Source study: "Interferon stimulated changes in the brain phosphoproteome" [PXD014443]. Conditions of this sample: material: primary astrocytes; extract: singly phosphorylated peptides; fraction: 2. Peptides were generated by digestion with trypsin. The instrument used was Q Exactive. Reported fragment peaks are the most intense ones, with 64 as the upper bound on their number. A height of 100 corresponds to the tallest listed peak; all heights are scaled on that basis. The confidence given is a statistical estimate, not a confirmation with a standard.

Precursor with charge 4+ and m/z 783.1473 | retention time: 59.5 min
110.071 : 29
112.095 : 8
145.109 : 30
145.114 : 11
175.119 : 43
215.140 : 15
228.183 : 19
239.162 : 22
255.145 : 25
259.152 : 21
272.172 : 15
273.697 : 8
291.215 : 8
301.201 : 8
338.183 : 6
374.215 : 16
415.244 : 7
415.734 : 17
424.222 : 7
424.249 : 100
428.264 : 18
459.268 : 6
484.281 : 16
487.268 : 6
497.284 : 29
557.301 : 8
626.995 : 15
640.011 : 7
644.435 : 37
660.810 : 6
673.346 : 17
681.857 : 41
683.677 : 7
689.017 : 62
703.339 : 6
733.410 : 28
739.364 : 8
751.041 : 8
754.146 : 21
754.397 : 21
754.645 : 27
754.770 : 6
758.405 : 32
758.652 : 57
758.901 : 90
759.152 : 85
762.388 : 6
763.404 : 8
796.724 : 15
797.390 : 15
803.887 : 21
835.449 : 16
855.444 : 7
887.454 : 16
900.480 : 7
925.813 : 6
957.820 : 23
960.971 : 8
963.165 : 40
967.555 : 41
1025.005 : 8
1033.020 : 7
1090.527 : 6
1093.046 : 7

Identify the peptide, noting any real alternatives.
[iTRAQ4plex]-NLK[iTRAQ4plex]HADGEK[iTRAQ4plex]EDQFNGS[Phospho]PPRPQPR
Confidence: confident, 99%
Other contenders: none close

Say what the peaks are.
175.119,y1+
272.172,y2+
497.284,y4+
424.249,y7++
259.152,b1+
644.435,b3+
967.555,b6+
484.281,b6++
835.449,b11++
557.301,b11+++
255.145,y2-NH3+
733.410,y6-NH3+
415.734,y7-NH3++
487.268,y9-H3PO4++
681.857,y12-H3PO4++
739.364,y13-H3PO4++
803.887,y14-H3PO4++
1033.020,y17-H3PO4++
1090.527,y18-H3PO4++
1093.046,b16-H3PO4++
758.652,p-H3PO4++++
459.268,internal-GEK[iTRAQ4plex]
110.071,immonium H
145.109,cleaved tag
758.901,p-H3PO4++++ iso1
759.152,p-H3PO4++++ iso2